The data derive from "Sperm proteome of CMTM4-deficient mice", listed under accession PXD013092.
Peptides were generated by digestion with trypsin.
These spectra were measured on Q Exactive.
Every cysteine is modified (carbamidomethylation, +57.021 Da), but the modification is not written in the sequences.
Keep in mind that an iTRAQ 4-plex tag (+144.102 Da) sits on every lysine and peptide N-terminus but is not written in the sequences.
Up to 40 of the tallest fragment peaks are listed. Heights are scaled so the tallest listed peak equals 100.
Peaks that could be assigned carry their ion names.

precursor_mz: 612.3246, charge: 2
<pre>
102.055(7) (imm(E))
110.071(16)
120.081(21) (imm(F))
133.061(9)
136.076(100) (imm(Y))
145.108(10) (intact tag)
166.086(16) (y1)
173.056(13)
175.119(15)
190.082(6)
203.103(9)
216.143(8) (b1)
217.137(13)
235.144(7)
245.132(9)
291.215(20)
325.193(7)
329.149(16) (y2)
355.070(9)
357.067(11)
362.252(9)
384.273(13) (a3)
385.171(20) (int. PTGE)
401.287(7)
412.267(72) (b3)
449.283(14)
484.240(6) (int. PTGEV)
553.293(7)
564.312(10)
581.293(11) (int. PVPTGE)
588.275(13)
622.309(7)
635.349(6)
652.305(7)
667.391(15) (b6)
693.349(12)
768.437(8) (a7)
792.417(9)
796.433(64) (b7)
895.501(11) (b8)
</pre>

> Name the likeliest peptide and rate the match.
APVPTGEVYF, 0.99

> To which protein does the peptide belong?
Calnexin (Canx, P35564), residues 63 to 72.

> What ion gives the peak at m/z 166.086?
The peak at m/z 166.086 is the ion y1, which here means the last residue (F), charge 1+.